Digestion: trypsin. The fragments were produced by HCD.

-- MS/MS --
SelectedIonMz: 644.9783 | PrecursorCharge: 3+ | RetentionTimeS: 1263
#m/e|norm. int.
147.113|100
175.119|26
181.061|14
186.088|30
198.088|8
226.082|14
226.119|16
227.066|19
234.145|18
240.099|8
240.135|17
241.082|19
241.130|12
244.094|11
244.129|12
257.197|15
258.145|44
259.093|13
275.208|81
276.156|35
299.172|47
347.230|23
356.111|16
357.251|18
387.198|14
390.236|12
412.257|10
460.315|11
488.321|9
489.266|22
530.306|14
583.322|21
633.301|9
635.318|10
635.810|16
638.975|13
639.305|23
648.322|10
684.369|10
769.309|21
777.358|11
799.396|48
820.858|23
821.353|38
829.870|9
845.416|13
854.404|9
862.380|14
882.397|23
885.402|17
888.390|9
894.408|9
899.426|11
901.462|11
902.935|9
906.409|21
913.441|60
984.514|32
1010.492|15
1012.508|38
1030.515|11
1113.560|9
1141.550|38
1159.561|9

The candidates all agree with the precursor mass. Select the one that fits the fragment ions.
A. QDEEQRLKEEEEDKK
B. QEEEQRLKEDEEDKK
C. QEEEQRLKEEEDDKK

Option A: QDEEQRLKEEEEDKK. b and y ions with a match: 11 for A, 7 for B and 6 for C.

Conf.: 99%
Explained peaks:
147.113 → y1
275.208 → y2
390.236 → y3
648.322 → y5
777.358 → y6
906.409 → y7
845.416 → y13²⁺
902.935 → y14²⁺
244.094 → b2
899.426 → b7
829.870 → b13²⁺
257.197 → y2-H2O
888.390 → y7-H2O
226.082 → b2-H2O
227.066 → b2-NH3
356.111 → b3-NH3
769.309 → b6-NH3
882.397 → b7-NH3
1010.492 → b8-NH3
820.858 → b13-H2O²⁺
821.353 → b13-NH3²⁺
885.402 → b14-NH3²⁺
638.975 → precursor-H2O³⁺
639.305 → precursor-NH3³⁺